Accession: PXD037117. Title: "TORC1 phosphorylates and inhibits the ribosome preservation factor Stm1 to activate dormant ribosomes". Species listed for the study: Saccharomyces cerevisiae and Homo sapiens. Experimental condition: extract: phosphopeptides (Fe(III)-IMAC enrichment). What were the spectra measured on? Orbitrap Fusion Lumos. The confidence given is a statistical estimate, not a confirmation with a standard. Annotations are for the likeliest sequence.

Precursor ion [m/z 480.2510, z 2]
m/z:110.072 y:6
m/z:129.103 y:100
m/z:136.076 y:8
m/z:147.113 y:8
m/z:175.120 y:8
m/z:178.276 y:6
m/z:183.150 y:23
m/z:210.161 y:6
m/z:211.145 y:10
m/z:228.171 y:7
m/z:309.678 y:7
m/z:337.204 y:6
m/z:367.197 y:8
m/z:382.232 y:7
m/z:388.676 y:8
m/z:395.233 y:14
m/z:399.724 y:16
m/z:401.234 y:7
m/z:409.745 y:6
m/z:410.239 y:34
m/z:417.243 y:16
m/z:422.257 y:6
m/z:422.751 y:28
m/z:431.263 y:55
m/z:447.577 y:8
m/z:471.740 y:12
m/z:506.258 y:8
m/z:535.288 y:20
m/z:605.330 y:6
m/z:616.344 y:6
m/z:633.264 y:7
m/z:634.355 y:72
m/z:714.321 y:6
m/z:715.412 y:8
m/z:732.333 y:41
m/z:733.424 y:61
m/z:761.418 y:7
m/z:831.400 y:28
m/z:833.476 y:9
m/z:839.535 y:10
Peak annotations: 129.103 [y1-H2O]; 634.355 [y5-H3PO4]; 733.424 [y6-H3PO4]; 431.263 [parent-H3PO4++]; 732.333 [y5]; 831.400 [y6]; 471.740 [parent-NH3++]; 211.145 [b2-NH3]; 715.412 [b6-H3PO4]; 136.076 [Y immonium]; 147.113 [y1]; 228.171 [b2]; 210.161 [b2-H2O]; 714.321 [y5-H2O]
ID: KVQLT[Phospho]YK (prob. 95%)
Modified residues: phosphorylation on T5; Molecular formula: C41H71N10O14P; Calculated mass: 958.4889 Da; Matched intensity: 60%; Bond coverage: 3 of 6; Observed mass: 958.487 Da; Order not shown by the fragments: Q3-Y6